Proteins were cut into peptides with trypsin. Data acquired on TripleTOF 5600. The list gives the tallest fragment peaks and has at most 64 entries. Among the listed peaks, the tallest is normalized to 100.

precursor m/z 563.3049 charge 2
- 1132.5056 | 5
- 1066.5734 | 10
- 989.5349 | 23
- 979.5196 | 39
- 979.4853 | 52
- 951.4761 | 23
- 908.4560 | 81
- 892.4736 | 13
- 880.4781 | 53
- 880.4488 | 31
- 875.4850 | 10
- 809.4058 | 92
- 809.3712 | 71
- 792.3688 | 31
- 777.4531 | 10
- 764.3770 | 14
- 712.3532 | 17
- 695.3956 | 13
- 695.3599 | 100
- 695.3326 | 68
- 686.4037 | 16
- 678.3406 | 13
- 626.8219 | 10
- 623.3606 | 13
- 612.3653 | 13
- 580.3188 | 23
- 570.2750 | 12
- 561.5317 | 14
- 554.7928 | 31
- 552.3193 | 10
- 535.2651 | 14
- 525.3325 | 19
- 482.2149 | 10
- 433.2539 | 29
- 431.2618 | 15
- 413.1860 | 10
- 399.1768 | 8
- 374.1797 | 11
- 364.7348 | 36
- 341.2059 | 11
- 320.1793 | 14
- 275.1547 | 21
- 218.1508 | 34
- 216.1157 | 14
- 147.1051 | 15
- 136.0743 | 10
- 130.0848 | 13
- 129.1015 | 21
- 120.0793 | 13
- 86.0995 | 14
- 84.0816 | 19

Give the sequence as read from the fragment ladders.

The precursor sits at m/z 563.3049 with charge 2+, so the neutral mass is 1124.595 Da.

From the N-terminus, the b series, with one proton (1.007) as its origin:
b? 433.2539: +432.2466 = unidentified residues
b? 580.3188: +147.0649 = F
b? 695.3599: +115.0411 = D
b? 809.4058: +114.0459 = N
b? 908.4560: +99.0502 = V
b? 979.4853: +71.0293 = A
Spacing between the final b ion and MH+ minus water: 128.11 = K

Result: {432.2466}FDNVAK, incomplete where a mass is shown.

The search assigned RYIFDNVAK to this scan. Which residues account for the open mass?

- RYI: calculated 432.249, observed 432.2466
Peptide mass: 1124.598 Da (calculated).

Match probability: 99%
Annotation: 84.0816 = imm(K-NH3); 120.0793 = imm(F); 129.1015 = y1-H2O; 130.0848 = y1-NH3; 136.0743 = imm(Y); 218.1508 = y2; 431.2618 = y4; 433.2539 = b3; 554.7928 = precursor-NH3²⁺; 580.3188 = b4; 695.3599 = b5; 792.3688 = b6-NH3; 809.4058 = b6; 908.4560 = b7; 951.4761 = y8-H2O; 979.4853 = b8